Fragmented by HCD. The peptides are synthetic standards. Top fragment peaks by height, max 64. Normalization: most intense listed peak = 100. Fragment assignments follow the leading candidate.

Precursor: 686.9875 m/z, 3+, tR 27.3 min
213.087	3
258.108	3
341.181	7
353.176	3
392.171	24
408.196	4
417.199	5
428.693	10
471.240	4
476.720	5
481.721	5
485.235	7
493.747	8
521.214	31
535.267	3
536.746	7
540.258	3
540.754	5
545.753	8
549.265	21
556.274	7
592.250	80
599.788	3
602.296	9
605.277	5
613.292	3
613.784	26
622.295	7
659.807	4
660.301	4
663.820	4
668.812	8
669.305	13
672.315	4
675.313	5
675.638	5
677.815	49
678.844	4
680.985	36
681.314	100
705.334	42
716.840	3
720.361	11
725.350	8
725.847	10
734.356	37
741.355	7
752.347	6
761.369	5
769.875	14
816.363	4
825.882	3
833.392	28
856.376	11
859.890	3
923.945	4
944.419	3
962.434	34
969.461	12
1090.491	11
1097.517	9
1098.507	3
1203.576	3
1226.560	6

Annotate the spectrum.
392.171: y3, 521.214: y4, 592.250: y5, 705.334: y6, 833.392: y7, 417.199: y7++, 962.434: y8, 481.721: y8++, 1090.491: y9, 545.753: y9++, 1203.576: y10, 602.296: y10++, 659.807: y11++, 752.347: y13++, 859.890: y15++, 923.945: y16++, 213.087: b2, 341.181: b3, 556.274: b5, 613.292: b6, 741.355: b7, 856.376: b8, 428.693: b8++, 969.461: b9, 485.235: b9++, 1097.517: b10, 549.265: b10++, 1226.560: b11, 613.784: b11++, 677.815: b12++, 734.356: b13++, 769.875: b14++, 408.196: y7-H2O++, 944.419: y8-H2O, 536.746: y9-H2O++, 476.720: b9-NH3++, 540.258: b10-H2O++, 540.754: b10-NH3++, 605.277: b11-NH3++, 668.812: b12-H2O++, 669.305: b12-NH3++, 725.350: b13-H2O++, 725.847: b13-NH3++, 761.369: b14-NH3++, 825.882: b15-NH3++, 680.985: prec-H2O+++, 681.314: prec-NH3+++, 258.108: internal-QE

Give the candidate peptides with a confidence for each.
PDKSQGQDLQEQLAEGC[Carbamidomethyl]R, probability 99%

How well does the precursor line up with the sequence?
By calculation the m/z is 686.9885, which means an error of -1.4 ppm.

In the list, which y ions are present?
y3, y4, y5, y6, y7, y8, y9, y10, y11, y13, y15 and y16.

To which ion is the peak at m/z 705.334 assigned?
For m/z 705.334, the assignment is y6: the last 6 residues (LAEGCR), charge 1+.